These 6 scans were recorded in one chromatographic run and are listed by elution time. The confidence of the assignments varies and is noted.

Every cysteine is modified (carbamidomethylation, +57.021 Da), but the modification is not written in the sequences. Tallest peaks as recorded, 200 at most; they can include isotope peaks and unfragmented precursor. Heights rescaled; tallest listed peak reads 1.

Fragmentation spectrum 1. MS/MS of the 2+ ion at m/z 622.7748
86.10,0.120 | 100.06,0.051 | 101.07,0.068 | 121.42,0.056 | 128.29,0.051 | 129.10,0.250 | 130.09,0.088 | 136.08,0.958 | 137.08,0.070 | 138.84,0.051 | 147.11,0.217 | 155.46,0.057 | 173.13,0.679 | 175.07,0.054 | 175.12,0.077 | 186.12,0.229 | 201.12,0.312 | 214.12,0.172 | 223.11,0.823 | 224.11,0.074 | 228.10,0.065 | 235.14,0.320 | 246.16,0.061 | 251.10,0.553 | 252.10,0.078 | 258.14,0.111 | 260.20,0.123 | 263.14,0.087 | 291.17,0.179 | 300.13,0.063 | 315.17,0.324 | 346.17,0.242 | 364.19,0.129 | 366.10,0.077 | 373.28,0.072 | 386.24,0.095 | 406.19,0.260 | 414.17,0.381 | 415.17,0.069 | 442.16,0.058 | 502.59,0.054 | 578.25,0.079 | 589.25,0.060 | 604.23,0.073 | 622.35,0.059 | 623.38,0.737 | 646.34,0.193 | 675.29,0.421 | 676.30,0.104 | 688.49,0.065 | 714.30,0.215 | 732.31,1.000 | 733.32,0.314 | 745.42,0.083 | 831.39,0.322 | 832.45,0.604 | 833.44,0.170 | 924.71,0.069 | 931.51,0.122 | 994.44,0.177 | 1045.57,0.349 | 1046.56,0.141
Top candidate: SYYVGPGDN(+0.98)GSK
Match confidence: 0.99
Competing matches: none found
Mass error: -0.5 ppm | Intensity explained: 54% | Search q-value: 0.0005 | Protein: Non-homologous end joining protein Ku (ku, A0ABN3Z7J4) | Neutral mass: 1243.535 Da | Order taken from the database: S1-Y2, G7-D8, G10-S11
Marked peaks:
mz,ion
129.10,y1-H2O
130.09,y1-NH3
136.08,imm. Y
137.08,imm. Y iso1
147.11,y1
223.11,a2
224.11,a2 iso1
235.14,internal YV-CO
251.10,b2
252.10,b2 iso1
263.14,internal YV
291.17,y3
406.19,y4
414.17,b3
415.17,b3 iso1
442.16,internal PGDN(+0.98)G
578.25,y6
675.29,y7
676.30,y7 iso1
714.30,y8-H2O
732.31,y8
733.32,y8 iso1
831.39,y9
994.44,y10

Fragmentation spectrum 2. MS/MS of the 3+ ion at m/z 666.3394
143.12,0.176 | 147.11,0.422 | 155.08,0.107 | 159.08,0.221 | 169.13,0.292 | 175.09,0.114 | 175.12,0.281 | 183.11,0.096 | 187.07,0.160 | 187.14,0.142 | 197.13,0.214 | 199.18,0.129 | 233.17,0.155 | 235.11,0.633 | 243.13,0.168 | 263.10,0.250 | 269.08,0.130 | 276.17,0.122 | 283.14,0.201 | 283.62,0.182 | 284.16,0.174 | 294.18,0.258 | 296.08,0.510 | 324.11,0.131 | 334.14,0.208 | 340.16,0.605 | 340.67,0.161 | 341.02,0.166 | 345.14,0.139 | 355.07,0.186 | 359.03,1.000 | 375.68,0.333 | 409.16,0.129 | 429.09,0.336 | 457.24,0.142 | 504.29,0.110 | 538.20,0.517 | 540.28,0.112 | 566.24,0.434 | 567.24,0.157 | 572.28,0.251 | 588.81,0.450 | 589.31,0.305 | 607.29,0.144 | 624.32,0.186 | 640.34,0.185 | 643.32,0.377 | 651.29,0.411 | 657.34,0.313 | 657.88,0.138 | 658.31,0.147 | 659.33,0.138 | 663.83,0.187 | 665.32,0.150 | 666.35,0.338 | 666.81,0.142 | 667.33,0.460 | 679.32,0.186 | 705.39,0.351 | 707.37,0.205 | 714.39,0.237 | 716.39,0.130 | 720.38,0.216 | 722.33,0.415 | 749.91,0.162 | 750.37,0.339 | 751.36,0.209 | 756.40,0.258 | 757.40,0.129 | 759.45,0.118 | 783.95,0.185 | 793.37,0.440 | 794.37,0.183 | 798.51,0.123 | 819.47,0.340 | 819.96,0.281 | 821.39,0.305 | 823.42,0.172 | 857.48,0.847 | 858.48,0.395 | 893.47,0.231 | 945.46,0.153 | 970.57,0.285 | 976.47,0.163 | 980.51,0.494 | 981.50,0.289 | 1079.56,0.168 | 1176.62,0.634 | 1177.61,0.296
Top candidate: M(+15.99)GHIE(-18.01)LAAPVSHIWYFK
Match confidence: 0.75
Competing matches: something else - 0.25
Neutral mass: 1995.996 Da
Marked peaks:
mz,ion
147.11,y1
276.17,y2-H2O
283.62,b5²⁺
284.16,internal PVS
294.18,y2
324.11,b3-H2O
340.16,b6²⁺
340.67,b6²⁺ iso1
375.68,b7²⁺
457.24,y3
540.28,y8²⁺
566.24,b5
567.24,b5 iso1
588.81,y9²⁺
589.31,y9²⁺ iso1
624.32,y10²⁺
643.32,y4
679.32,b6
716.39,y12²⁺
720.38,internal PVSHIW
756.40,y5
757.40,b8-CH4SO
821.39,b8
893.47,y6
980.51,y7
1079.56,y8
1176.62,y9
1177.61,b12-CH4SO

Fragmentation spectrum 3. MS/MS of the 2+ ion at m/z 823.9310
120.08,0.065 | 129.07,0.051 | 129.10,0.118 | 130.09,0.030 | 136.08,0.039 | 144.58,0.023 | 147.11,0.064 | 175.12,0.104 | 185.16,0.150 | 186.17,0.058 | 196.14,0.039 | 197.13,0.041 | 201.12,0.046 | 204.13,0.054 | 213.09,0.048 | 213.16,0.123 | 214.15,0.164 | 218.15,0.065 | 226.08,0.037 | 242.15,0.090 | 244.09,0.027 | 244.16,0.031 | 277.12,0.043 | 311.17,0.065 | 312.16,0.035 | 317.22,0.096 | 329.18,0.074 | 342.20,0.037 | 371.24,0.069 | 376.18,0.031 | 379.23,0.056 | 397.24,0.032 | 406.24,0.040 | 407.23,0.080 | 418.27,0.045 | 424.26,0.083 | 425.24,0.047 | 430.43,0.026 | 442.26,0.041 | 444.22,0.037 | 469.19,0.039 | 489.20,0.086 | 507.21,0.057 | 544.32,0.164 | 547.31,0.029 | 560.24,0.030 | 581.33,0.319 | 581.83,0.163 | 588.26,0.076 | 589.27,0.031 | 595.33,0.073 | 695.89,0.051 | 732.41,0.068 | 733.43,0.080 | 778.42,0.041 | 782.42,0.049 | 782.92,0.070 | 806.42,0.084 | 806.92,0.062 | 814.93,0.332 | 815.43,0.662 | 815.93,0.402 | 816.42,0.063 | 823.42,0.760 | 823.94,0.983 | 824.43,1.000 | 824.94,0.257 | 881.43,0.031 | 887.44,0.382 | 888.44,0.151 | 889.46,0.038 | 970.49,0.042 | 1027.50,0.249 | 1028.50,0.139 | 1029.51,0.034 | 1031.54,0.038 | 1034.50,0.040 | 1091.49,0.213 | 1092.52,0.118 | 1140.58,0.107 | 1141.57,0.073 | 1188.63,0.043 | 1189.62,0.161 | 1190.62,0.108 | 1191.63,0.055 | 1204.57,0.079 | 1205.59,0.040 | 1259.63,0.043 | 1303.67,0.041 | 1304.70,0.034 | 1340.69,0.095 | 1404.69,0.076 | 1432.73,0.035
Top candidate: QISIIGM(+15.99)PMDLGQAR isolated at M+1
Match confidence: 0.90
Competing matches: none found
Intensity explained: 29% | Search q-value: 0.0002 | Protein: Arginase (BATR1942_18215, A0ABM5M2T5) | Neutral mass: 1645.847 Da (M+1 peak) | Order taken from the database: Q1-I2, G6-M7, P8-D10, L11-A14
Marked peaks:
mz,ion
175.12,y1
214.15,a2
242.15,b2
311.17,b3-H2O
312.16,b3-NH3
329.18,b3
424.26,b4-H2O
425.24,b4-NH3
442.26,b4
444.22,y8²⁺
544.32,y5
823.42,precursor²⁺
887.44,y8
888.44,y8 iso1
1027.50,y10-CH4SO
1028.50,y10-CH4SO iso1
1029.51,y10-CH4SO iso2
1091.49,y10
1140.58,y11-CH4SO
1204.57,y11
1205.59,y11 iso1
1404.69,y13

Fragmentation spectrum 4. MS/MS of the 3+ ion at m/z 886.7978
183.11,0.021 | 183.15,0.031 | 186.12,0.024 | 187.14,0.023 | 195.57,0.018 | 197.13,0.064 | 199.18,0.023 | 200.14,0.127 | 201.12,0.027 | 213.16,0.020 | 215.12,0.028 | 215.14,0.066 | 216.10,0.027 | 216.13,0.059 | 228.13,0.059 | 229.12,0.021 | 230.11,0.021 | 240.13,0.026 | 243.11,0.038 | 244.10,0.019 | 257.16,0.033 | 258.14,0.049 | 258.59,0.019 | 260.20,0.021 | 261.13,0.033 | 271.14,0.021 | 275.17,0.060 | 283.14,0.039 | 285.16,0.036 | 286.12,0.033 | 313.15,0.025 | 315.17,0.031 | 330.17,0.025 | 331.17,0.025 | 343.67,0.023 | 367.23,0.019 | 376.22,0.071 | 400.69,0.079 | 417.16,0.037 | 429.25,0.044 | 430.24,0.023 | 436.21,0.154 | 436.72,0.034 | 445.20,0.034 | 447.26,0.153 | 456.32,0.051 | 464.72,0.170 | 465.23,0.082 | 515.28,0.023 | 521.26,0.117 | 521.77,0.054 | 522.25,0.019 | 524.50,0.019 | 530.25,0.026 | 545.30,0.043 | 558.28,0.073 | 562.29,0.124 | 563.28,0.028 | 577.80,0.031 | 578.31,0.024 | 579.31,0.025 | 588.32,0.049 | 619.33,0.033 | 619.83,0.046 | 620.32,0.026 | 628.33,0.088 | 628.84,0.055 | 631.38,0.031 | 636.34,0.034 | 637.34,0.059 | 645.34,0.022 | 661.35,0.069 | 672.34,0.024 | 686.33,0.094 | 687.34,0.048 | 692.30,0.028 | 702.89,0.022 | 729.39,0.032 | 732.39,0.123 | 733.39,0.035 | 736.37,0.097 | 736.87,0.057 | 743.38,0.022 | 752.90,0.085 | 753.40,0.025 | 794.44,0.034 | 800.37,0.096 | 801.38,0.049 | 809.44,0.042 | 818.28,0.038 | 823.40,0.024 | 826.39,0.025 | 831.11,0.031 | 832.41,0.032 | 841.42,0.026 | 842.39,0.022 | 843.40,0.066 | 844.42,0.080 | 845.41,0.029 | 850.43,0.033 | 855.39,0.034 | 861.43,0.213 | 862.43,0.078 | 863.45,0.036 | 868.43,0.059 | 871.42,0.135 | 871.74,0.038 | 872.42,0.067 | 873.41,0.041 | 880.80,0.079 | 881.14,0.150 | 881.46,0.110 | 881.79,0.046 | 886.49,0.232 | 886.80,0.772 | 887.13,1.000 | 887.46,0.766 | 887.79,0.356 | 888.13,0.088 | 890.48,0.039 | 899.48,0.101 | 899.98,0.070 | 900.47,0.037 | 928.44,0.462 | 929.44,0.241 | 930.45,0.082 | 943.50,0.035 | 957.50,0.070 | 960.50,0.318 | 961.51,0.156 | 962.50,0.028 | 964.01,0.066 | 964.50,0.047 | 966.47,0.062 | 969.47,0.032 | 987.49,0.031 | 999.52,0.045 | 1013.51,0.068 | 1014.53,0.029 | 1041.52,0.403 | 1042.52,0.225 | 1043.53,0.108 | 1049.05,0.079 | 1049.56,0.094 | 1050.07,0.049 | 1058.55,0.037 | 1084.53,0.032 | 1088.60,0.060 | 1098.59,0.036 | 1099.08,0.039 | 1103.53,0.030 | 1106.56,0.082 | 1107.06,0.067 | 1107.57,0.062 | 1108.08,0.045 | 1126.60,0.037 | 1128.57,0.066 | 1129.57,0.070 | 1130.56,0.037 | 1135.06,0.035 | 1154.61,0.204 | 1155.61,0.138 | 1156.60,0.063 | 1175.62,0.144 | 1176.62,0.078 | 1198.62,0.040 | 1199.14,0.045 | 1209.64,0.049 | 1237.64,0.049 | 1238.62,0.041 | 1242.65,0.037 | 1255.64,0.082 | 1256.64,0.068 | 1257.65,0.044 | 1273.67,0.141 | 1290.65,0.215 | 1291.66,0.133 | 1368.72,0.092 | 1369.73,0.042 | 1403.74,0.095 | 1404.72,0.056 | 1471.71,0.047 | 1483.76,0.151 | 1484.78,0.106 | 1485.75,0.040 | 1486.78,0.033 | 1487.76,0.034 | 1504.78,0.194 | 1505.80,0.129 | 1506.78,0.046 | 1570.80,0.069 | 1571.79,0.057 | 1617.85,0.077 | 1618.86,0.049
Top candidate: no confident match
Neutral mass: 2657.372 Da

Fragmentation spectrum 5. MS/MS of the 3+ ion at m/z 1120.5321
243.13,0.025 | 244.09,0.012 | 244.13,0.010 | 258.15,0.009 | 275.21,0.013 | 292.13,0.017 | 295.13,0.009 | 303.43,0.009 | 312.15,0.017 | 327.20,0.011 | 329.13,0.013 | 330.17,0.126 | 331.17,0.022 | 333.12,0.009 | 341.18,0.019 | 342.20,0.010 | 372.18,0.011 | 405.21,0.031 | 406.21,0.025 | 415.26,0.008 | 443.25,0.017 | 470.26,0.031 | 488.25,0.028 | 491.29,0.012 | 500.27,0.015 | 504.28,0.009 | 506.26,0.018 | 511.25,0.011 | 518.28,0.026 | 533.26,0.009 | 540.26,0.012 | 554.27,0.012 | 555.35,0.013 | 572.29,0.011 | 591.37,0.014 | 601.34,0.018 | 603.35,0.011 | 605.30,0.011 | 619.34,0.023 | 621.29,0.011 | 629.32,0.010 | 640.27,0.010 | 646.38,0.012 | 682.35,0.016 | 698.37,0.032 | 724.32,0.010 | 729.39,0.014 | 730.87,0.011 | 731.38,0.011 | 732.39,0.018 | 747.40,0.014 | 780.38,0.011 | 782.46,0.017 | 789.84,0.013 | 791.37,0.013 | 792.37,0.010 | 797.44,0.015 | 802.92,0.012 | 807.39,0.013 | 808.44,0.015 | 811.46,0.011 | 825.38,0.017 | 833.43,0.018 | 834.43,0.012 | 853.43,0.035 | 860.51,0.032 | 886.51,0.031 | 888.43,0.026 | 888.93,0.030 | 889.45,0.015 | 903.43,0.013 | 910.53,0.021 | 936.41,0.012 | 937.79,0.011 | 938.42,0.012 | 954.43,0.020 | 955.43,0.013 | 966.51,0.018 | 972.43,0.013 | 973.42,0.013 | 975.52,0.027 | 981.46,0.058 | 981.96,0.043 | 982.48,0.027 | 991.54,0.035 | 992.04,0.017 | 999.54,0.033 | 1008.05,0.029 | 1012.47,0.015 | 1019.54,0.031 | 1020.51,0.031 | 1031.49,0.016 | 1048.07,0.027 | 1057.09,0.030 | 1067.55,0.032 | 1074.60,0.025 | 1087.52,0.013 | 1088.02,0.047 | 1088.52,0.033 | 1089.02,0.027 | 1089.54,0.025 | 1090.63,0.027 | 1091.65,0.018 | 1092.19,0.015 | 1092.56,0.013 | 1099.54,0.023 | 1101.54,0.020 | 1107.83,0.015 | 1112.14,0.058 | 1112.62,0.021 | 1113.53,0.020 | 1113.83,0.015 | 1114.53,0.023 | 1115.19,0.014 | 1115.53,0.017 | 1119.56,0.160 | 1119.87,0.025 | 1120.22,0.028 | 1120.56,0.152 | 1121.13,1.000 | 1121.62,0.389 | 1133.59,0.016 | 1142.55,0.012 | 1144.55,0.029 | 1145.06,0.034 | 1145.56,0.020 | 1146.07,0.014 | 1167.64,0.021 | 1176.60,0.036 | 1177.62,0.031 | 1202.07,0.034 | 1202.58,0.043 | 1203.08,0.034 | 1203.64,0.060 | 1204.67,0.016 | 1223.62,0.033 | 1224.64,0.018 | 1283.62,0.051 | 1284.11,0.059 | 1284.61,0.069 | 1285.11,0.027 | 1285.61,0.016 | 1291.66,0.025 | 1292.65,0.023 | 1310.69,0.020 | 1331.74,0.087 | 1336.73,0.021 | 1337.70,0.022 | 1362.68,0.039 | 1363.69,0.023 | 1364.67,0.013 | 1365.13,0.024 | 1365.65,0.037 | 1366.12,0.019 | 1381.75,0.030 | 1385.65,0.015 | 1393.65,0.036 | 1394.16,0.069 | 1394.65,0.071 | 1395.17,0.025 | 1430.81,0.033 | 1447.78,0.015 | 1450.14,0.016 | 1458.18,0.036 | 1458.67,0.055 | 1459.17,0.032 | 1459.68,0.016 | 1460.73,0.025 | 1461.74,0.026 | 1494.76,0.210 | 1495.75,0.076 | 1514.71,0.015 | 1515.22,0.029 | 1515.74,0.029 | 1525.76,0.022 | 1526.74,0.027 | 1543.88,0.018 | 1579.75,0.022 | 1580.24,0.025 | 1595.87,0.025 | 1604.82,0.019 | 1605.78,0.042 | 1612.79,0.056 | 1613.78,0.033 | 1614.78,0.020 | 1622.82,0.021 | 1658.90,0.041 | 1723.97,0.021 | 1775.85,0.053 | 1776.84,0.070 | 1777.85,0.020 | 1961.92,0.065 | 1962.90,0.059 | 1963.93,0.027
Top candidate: TVEIEGYYDINVWYSYADNTKTEVVTER isolated at M+2
Match confidence: 0.99
Competing matches: none found
Intensity explained: 26% | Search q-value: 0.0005 | Protein: Spore coat protein E (BATR1942_06320, A0ABM5LWF3) | Neutral mass: 3358.574 Da (M+2 peak) | Order taken from the database: T1-E3, N11-V12, N19-K21, T26-R28
Marked peaks:
mz,ion
244.13,y4-NH3²⁺
312.15,b3-H2O
327.20,internal INV
330.17,b3
331.17,b3 iso1
342.20,internal VEI
405.21,y3
443.25,b4
504.28,y4
554.27,b5-H2O
572.29,b5
603.35,y5
629.32,b6
732.39,y6
833.43,y7
888.43,y15²⁺
888.93,y15²⁺ iso1
981.46,y16²⁺
981.96,y16²⁺ iso1
1088.02,y18²⁺
1088.52,y18²⁺ iso1
1089.02,y18²⁺ iso2
1119.87,precursor³⁺
1144.55,y19²⁺
1145.06,y19²⁺ iso1
1145.56,y19²⁺ iso2
1146.07,y19²⁺ iso3
1176.60,y10
1202.07,y20²⁺
1202.58,y20²⁺ iso1
1203.08,y20²⁺ iso2
1283.62,y21²⁺
1284.11,y21²⁺ iso1
1284.61,y21²⁺ iso2
1285.11,y21²⁺ iso3
1291.66,y11
1292.65,y11 iso1
1362.68,y12
1363.69,y12 iso1
1365.13,y22²⁺
1393.65,y23²⁺
1394.16,y23²⁺ iso1
1458.18,y24²⁺
1458.67,y24²⁺ iso1
1459.17,y24²⁺ iso2
1459.68,y24²⁺ iso3
1514.71,y25²⁺
1515.22,y25²⁺ iso1
1525.76,y13
1612.79,y14
1613.78,y14 iso1
1614.78,y14 iso2
1775.85,y15
1961.92,y16

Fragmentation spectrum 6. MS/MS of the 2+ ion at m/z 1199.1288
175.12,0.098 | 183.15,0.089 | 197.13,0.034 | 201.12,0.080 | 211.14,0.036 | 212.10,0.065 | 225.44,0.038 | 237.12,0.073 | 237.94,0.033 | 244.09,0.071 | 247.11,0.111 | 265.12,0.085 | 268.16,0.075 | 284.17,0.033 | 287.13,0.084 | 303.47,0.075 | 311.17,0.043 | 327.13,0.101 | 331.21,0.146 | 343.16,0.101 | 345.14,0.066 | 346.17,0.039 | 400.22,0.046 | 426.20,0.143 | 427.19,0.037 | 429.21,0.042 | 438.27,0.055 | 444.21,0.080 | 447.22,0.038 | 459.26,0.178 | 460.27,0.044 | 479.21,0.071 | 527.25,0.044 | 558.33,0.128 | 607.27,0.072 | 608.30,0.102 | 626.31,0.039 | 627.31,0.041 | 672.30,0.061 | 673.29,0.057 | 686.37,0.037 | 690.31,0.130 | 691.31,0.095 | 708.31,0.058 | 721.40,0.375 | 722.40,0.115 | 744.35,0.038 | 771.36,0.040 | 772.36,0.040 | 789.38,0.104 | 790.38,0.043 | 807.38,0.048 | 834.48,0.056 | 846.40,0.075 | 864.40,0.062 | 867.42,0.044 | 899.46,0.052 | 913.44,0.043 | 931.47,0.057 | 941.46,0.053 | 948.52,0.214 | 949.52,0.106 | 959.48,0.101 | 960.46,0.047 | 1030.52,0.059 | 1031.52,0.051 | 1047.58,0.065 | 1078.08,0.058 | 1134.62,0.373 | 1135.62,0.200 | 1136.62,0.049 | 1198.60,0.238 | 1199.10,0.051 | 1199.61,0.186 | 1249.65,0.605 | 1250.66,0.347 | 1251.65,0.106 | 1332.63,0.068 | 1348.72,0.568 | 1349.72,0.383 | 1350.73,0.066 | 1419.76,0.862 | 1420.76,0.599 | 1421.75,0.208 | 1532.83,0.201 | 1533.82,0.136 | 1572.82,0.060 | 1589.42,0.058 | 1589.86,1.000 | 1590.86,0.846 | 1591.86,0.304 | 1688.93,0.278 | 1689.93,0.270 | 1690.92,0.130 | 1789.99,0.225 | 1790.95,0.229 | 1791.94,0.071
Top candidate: YTVDQTVGLAVDSVNIYVQGVR isolated at M+1
Match confidence: 0.99
Competing matches: none found
Intensity explained: 79% | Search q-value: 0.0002 | Protein: YloU (BATR1942_05710, A0ABM5LWK9) | Neutral mass: 2396.243 Da (M+1 peak) | Order taken from the database: Y1-T2, V3-D4, G20-V21
Marked peaks:
mz,ion
175.12,y1
201.12,internal TV
237.12,a2
244.09,internal DQ
247.11,b2-H2O
265.12,b2
327.13,internal DQT-H2O
331.21,y3
343.16,internal VDQ
345.14,internal DQT
346.17,b3-H2O
444.21,internal TVDQ
459.26,y4
460.27,y4 iso1
479.21,b4
558.33,y5
607.27,b5
690.31,b6-H2O
691.31,b6-H2O iso1
708.31,b6
721.40,y6
722.40,y6 iso1
789.38,b7-H2O
790.38,b7-H2O iso1
807.38,b7
834.48,y7
846.40,b8-H2O
864.40,b8
948.52,y8
959.48,b9-H2O
960.46,b9-NH3
1030.52,b10-H2O
1031.52,b10-H2O iso1
1047.58,y9
1134.62,y10
1135.62,y10 iso1
1136.62,y10 iso2
1249.65,y11
1250.66,y11 iso1
1332.63,b13-NH3
1348.72,y12
1349.72,y12 iso1
1350.73,y12 iso2
1419.76,y13
1420.76,y13 iso1
1421.75,y13 iso2
1532.83,y14
1533.82,y14 iso1
1572.82,y15-NH3
1589.86,y15
1590.86,y15 iso1
1591.86,y15 iso2
1688.93,y16
1689.93,y16 iso1
1789.99,y17

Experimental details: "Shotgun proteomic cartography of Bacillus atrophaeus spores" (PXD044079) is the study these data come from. In terms of species, the sample is from Bacillus atrophaeus ATCC 9372. Digestion: trypsin. The experiment used Q Exactive HF as its mass spectrometer.